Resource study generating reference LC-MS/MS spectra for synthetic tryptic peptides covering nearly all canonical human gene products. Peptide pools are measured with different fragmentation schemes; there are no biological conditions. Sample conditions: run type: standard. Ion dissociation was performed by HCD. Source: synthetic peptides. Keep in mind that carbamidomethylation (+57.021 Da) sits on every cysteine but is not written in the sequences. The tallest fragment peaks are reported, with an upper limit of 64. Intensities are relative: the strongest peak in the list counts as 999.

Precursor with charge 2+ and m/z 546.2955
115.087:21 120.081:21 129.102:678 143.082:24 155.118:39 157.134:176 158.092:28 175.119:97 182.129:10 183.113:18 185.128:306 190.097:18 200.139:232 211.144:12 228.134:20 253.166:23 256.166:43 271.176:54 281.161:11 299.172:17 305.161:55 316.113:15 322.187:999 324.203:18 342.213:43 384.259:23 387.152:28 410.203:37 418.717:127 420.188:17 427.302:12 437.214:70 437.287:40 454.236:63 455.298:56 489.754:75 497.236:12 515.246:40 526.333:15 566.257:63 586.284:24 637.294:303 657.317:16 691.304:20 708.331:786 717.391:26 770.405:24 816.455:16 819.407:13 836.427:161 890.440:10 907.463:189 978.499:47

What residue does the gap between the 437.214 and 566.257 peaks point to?
With a residue mass of 129.043, glutamate (E) matches the gap of 129.043.

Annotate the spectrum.
115.087 = internal-AA-CO | 120.081 = F immonium | 143.082 = internal-AA | 157.134 = a2 | 158.092 = y1-NH3 | 175.119 = y1 | 185.128 = b2 | 200.139 = internal-AK | 256.166 = b3 | 271.176 = internal-AAK | 305.161 = y2-NH3 | 316.113 = internal-AED | 322.187 = y2 | 342.213 = internal-AAKA | 384.259 = b4 | 387.152 = internal-AAED | 410.203 = y7-NH3^2 | 418.717 = y7^2 | 420.188 = y3-NH3 | 427.302 = a5 | 437.214 = y3 | 437.287 = b5-H2O | 454.236 = y8^2 | 455.298 = b5 | 489.754 = y9^2 | 526.333 = b6 | 566.257 = y4 | 637.294 = y5 | 691.304 = y6-NH3 | 708.331 = y6 | 770.405 = b8 | 819.407 = y7-NH3 | 836.427 = y7 | 890.440 = y8-NH3 | 907.463 = y8 | 978.499 = y9

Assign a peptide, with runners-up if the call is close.
LAAKAAEDFR (99%)

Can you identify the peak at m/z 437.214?
It is y3 at m/z 437.214: the last 3 residues (DFR), charge 1+.

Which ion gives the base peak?
Peak at m/z 322.187, assigned y2: the last 2 residues (FR), charge 1+.

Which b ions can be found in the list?
b2, b3, b4, b5, b6 and b8.